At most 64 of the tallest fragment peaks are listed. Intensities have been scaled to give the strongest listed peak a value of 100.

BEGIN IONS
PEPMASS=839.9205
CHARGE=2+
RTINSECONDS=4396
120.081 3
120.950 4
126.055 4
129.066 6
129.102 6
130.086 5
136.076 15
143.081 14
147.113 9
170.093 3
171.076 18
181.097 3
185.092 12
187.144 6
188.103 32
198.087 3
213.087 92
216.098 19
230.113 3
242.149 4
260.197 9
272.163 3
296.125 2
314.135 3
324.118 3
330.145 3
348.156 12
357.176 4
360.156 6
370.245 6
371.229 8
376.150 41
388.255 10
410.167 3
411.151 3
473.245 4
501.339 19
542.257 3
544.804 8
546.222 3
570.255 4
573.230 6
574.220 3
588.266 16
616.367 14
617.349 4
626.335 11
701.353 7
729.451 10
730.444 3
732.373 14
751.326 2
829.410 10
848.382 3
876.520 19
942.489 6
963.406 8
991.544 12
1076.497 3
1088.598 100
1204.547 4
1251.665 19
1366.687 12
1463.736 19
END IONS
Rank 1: NTPDYPDFLDIQIK
Assignment confidence: high, 99%
Close rivals: nothing close
Theoretical neutral mass: 1677.8250 Da
Error: +0.9 ppm
Explained intensity: 81%
Cleavages seen: 12 of 13
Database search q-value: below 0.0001
Protein: DNA-directed RNA polymerase subunit beta (rpoB, A0ABY0U2M5)
Residues: 16-29
Identified fragments:
120.081: F immonium
129.102: y1-H2O
130.086: y1-NH3
136.076: Y immonium
147.113: y1
185.092: internal-PD-CO
188.103: a2
198.087: b2-H2O
213.087: internal-PD
216.098: b2
242.149: internal-IQ
260.197: y2
296.125: b3-NH3
314.135: internal-TPD
357.176: internal-DIQ
360.156: internal-PDF
370.245: y3-H2O
371.229: y3-NH3
376.150: internal-PDY
388.255: y3
410.167: b4-H2O
411.151: b4-NH3
501.339: y4
544.804: y9++
573.230: b5-H2O
574.220: b5-NH3
588.266: internal-PDFLD
616.367: y5
626.335: y10++
701.353: internal-PDFLDI
729.451: y6
732.373: y12++
876.520: y7
991.544: y8
1088.598: y9
1251.665: y10
1366.687: y11
1463.736: y12

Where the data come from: Sampled organism(s): Maribacter sp. MAR_2009_72. The sample: strain: MAR_2009_72 (DSM 29384); material: cells; medium: HaHa_100V with 0.3 g/L casamino acids; treatment: galactose; dose: 2 g/L; time: harvest at OD600 0.25. Peptides were generated by digestion with trypsin. Instrument: Q Exactive HF (fragmentation by HCD).